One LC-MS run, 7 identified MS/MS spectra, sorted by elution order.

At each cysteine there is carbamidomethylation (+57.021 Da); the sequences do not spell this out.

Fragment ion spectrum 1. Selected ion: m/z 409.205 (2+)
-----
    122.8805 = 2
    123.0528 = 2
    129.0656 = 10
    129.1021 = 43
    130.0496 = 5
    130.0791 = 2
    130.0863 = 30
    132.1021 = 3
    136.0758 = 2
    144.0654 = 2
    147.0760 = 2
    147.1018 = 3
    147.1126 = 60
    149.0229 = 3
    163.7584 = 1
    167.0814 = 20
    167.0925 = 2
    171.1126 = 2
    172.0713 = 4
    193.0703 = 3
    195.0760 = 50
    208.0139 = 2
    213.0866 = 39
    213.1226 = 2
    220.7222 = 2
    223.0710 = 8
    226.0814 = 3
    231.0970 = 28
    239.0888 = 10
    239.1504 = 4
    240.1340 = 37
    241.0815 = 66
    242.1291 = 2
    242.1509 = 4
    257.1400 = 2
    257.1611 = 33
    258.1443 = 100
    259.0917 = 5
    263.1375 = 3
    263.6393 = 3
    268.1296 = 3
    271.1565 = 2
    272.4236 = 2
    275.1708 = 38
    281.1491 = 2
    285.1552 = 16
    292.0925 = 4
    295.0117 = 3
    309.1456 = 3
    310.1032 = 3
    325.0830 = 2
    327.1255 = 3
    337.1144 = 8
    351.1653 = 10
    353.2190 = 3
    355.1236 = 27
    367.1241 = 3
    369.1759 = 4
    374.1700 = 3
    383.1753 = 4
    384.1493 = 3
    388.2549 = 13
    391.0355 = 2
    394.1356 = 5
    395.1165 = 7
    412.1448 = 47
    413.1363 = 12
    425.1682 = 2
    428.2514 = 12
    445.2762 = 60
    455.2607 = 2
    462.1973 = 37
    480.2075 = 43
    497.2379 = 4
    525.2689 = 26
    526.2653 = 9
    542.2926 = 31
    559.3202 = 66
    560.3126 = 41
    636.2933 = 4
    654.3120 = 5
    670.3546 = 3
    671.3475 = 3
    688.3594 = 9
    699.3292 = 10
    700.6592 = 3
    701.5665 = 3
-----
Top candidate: EENGLQK, high, 99%
Explained peaks: y1-H2O = 129.10 | y1-NH3 = 130.09 | y1 = 147.11 | int GL = 171.11 | int NG = 172.07 | a2 = 231.10 | b2-H2O = 241.08 | int LQ = 242.15 | y2-H2O = 257.16 | y2-NH3 = 258.14 | b2 = 259.09 | y2 = 275.17 | int NGL = 285.16 | b3-H2O = 355.12 | y3 = 388.25 | b4-H2O = 412.14 | y4-NH3 = 428.25 | y4 = 445.28 | y5-NH3 = 542.29 | y5 = 559.32 | y6-H2O = 670.35 | y6 = 688.36

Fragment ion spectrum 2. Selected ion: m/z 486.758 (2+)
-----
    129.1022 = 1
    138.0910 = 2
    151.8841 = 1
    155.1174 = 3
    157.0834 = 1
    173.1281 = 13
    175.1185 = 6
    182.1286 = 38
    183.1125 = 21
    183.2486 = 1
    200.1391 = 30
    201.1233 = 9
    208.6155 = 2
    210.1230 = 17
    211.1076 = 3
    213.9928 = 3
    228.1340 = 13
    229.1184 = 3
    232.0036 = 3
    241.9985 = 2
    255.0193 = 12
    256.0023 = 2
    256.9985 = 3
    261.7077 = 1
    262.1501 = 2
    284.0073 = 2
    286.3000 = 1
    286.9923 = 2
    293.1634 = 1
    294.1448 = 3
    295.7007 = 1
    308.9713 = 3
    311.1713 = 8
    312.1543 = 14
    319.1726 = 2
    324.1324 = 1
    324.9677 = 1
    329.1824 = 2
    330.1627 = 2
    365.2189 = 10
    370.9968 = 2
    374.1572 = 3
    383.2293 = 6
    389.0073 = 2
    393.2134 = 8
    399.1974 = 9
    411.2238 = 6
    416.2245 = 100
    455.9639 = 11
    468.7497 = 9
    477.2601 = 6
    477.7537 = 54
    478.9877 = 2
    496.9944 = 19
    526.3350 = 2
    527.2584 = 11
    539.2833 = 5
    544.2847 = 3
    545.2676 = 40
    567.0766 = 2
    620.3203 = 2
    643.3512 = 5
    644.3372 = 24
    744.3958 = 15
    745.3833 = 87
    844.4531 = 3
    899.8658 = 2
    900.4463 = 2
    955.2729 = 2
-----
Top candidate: QVTVQ(deam)PGSR, high, 99%
Explained peaks: int VT-CO = 173.13 | y1 = 175.12 | int VT-H2O = 183.11 | a2 = 200.14 | int VT = 201.12 | y4++ = 208.62 | b2-H2O = 210.12 | b2-NH3 = 211.11 | b2 = 228.13 | int VQ(deam) = 229.12 | y2 = 262.15 | b3-H2O = 311.17 | b3-NH3 = 312.15 | y3 = 319.17 | b3 = 329.18 | int TVQ(deam) = 330.16 | y4-NH3 = 399.20 | b4-NH3 = 411.22 | y4 = 416.22 | prec-H2O++ = 477.75 | y5-H2O = 527.26 | b5-H2O = 539.28 | y5 = 545.27 | y6 = 644.34 | y7 = 745.38 | y8 = 844.45

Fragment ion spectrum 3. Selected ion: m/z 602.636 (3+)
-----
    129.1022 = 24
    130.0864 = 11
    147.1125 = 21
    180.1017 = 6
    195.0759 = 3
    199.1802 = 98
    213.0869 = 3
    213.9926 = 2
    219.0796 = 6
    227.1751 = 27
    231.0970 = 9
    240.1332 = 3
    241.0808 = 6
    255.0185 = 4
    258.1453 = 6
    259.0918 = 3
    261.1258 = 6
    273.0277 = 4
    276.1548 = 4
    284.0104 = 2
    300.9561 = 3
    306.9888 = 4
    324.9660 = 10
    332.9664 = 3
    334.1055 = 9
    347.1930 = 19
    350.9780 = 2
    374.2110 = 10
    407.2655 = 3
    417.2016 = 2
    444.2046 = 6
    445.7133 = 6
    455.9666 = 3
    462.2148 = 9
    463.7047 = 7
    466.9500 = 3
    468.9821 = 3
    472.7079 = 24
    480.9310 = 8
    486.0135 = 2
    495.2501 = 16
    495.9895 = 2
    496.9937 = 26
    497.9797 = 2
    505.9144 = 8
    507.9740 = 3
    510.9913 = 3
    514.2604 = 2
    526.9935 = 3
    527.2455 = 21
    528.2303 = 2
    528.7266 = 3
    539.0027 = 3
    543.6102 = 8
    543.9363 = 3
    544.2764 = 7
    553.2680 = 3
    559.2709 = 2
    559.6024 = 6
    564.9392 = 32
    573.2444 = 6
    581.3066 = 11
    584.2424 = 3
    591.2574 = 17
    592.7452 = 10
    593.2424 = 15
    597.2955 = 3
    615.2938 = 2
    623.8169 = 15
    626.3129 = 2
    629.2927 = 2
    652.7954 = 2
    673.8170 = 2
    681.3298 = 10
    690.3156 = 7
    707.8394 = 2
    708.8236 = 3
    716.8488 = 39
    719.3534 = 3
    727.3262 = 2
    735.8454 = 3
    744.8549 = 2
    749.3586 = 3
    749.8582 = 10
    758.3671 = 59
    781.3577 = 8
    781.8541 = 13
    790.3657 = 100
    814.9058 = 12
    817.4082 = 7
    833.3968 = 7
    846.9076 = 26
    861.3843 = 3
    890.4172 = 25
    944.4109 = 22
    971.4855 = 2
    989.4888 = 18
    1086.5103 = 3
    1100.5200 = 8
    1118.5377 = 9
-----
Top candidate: IIM(ox)ADKEVGNKEDAEK, high, 99%
Explained peaks: y1-H2O = 129.10 | y1-NH3 = 130.09 | y1 = 147.11 | a2 = 199.18 | int M(ox)A = 219.08 | b2 = 227.18 | y2-H2O = 258.15 | int IM(ox) = 261.13 | y2 = 276.15 | int M(ox)AD = 334.11 | y3 = 347.19 | b3 = 374.21 | y7++ = 417.20 | y4-H2O = 444.20 | y8++ = 445.71 | y4 = 462.21 | y9++ = 495.25 | y14+++ = 527.25 | b10++ = 544.28 | y15+++ = 564.94 | y5-H2O = 573.24 | prec-CH4SO+++ = 581.31 | y5 = 591.26 | y11++ = 623.82 | y12++ = 681.33 | y13-H2O++ = 707.84 | y13++ = 716.85 | y6 = 719.35 | y14-CH4SO++ = 758.37 | y14-H2O++ = 781.36 | y14-NH3++ = 781.85 | y14++ = 790.37 | y15-CH4SO++ = 814.91 | b7 = 817.41 | y7 = 833.40 | y15++ = 846.91 | y8 = 890.42 | y9-H2O = 971.49 | y9 = 989.49 | y10-H2O = 1100.52 | y10 = 1118.54

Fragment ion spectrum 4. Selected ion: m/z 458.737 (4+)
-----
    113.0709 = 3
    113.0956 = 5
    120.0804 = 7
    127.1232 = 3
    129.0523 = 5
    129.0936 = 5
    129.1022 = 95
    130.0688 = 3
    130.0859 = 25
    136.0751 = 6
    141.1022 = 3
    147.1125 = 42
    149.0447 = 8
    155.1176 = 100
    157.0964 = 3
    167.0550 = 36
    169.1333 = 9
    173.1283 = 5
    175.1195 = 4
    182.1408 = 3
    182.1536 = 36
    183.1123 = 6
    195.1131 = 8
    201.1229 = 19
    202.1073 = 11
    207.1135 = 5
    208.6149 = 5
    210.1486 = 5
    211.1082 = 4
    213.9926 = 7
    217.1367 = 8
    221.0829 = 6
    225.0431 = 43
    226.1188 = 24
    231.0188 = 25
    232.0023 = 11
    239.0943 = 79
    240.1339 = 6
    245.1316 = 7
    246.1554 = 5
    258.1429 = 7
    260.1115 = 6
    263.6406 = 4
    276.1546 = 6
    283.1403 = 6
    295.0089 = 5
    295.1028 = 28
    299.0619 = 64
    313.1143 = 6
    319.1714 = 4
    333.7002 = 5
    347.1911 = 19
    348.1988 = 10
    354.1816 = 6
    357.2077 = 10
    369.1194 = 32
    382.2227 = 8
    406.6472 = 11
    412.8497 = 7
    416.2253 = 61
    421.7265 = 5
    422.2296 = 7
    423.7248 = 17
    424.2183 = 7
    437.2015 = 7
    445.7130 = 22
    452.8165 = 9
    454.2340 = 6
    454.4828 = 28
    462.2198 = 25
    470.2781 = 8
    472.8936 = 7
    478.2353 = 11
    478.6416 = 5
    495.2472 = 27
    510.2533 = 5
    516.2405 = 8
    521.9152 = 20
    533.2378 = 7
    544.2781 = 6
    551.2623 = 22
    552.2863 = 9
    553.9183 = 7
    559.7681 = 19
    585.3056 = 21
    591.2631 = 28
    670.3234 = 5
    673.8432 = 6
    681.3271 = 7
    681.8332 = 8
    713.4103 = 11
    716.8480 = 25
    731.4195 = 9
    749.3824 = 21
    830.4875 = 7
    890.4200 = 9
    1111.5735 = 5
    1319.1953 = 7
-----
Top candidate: (ac)-IIMADKEVGNKEDAEK, fairly high, 90%
Explained peaks: y1-H2O = 129.10 | y2-NH3++ = 130.07 | y1-NH3 = 130.09 | y1 = 147.11 | y2-H2O = 258.14 | y2 = 276.15 | y3 = 347.19 | y8-NH3++ = 437.20 | y8++ = 445.71 | prec-H2O++++ = 454.23 | y4 = 462.22 | y13+++ = 478.24 | y9++ = 495.25 | y14+++ = 521.92 | y10++ = 559.77 | y5 = 591.26 | y12++ = 681.33 | y12++ iso1 = 681.83 | y13++ = 716.85 | y8 = 890.42

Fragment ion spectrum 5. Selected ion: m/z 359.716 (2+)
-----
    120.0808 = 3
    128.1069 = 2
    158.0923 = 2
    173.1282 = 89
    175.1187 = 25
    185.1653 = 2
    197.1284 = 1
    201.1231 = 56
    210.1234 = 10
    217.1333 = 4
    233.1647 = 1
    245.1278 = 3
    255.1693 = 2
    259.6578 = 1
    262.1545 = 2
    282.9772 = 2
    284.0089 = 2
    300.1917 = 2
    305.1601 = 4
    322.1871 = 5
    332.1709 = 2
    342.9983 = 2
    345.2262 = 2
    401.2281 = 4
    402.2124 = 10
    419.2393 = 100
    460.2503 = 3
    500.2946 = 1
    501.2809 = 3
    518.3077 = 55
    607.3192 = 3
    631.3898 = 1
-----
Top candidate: SLVPFR, high, 99%
Explained peaks: imm F = 120.08 | y1-NH3 = 158.09 | a2 = 173.13 | y1 = 175.12 | int VP = 197.13 | b2 = 201.12 | int PF-CO = 217.13 | int PF = 245.13 | y4++ = 259.66 | b3 = 300.19 | y2-NH3 = 305.16 | y2 = 322.19 | y3-H2O = 401.23 | y3-NH3 = 402.21 | y3 = 419.24 | y4-H2O = 500.29 | y4-NH3 = 501.28 | y4 = 518.31 | y5 = 631.39

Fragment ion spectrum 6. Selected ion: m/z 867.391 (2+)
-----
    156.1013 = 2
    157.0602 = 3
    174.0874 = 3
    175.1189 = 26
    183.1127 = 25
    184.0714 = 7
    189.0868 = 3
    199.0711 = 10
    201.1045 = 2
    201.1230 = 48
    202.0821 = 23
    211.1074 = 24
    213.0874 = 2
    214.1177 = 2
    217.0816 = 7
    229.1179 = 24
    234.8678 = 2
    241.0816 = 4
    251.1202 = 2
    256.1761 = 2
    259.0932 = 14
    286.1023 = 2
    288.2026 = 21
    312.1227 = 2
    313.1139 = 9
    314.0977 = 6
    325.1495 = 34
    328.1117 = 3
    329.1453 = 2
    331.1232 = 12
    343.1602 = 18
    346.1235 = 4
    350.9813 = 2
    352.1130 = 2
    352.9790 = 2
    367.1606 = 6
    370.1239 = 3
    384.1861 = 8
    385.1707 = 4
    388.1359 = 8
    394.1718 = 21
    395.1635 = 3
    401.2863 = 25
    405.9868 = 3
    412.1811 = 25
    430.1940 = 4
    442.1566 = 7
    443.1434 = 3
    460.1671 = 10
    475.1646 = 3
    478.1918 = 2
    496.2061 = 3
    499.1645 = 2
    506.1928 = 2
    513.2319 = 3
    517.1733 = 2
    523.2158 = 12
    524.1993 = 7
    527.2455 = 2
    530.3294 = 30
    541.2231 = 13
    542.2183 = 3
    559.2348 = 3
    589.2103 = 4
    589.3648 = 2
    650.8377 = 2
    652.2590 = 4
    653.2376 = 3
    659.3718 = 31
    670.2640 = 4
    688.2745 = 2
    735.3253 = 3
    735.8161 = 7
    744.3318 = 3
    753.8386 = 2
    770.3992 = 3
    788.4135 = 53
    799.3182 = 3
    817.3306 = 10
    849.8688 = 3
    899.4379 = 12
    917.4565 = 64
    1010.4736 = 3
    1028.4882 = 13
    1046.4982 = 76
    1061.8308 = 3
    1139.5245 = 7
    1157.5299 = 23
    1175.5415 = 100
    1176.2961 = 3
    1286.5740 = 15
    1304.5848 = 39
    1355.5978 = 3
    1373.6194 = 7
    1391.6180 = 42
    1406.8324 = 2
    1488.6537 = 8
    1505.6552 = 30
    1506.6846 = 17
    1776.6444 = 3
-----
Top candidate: EVNSQ(deam)EEEEEELLR, high, 99%
Explained peaks: int NS-CO = 174.09 | y1 = 175.12 | int NS-H2O = 184.07 | int SQ(deam)-CO = 189.09 | int SQ(deam)-H2O = 199.07 | a2 = 201.12 | int NS = 202.08 | b2-H2O = 211.11 | int VN = 214.12 | int SQ(deam) = 217.08 | b2 = 229.12 | int Q(deam)E-H2O = 241.08 | int Q(deam)E = 259.09 | y2 = 288.20 | int NSQ(deam)-H2O = 313.11 | b3-H2O = 325.15 | int SQ(deam)E-H2O = 328.11 | int NSQ(deam) = 331.12 | b3 = 343.16 | int SQ(deam)E = 346.12 | int Q(deam)EE-H2O = 370.12 | int Q(deam)EE = 388.14 | y3 = 401.29 | b4-H2O = 412.18 | b4 = 430.19 | int NSQ(deam)E = 460.17 | int SQ(deam)EE = 475.16 | int Q(deam)EEE = 517.17 | y4 = 530.33 | b5-H2O = 541.22 | b5 = 559.23 | y5 = 659.37 | b6-H2O = 670.26 | b6 = 688.27 | y12-H2O++ = 744.33 | y6-H2O = 770.40 | y6 = 788.41 | y7-H2O = 899.44 | y7 = 917.46 | y8-H2O = 1028.49 | y8 = 1046.50 | y9-H2O = 1157.53 | y9 = 1175.54 | y10-H2O = 1286.57 | y10 = 1304.58 | y11 = 1391.62 | y12 = 1505.66

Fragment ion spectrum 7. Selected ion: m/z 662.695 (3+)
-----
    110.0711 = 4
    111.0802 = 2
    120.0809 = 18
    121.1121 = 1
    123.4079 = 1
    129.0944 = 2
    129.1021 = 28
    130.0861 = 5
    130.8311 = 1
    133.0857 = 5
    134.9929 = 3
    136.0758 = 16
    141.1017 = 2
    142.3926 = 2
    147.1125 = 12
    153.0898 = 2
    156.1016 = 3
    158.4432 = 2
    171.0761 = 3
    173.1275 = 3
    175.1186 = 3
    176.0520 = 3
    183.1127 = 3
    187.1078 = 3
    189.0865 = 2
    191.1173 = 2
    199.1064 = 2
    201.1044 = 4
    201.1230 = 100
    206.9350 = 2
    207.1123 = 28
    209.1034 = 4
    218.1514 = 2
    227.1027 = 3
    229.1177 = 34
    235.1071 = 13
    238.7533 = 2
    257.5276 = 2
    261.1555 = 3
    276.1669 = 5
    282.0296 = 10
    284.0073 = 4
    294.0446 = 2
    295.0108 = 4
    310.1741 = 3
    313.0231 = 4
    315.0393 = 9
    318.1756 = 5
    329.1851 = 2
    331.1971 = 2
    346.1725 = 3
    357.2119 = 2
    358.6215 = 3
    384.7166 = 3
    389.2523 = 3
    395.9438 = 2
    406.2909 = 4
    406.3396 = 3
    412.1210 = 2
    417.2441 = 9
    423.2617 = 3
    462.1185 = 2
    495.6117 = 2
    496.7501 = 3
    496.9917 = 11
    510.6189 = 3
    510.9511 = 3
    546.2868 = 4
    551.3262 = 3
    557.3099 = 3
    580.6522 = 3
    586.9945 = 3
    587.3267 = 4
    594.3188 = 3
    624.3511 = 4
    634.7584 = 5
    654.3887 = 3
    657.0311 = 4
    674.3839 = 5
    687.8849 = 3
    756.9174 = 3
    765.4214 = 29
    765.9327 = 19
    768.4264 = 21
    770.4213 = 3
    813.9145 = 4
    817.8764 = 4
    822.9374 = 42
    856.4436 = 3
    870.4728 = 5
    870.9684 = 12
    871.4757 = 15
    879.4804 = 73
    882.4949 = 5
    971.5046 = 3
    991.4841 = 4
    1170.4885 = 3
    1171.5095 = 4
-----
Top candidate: DILDGVRIIMADKEVGNK, high, 99%
Explained peaks: y1-H2O = 129.10 | y1-NH3 = 130.09 | y1 = 147.11 | a2 = 201.12 | b2 = 229.12 | y2 = 261.16 | y3 = 318.18 | int KEV = 357.21 | y4 = 417.24 | y5 = 546.29 | y17+++ = 624.35 | y6 = 674.38 | y14-NH3++ = 756.92 | y14++ = 765.42 | y15++ = 822.94 | y16-H2O++ = 870.47 | y16-NH3++ = 870.97 | y16-NH3++ iso1 = 871.48 | y16++ = 879.48 | b8 = 882.49 | y9 = 991.48

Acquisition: Sampled organism(s): Homo sapiens. Enzyme: trypsin. Fragmentation type: HCD.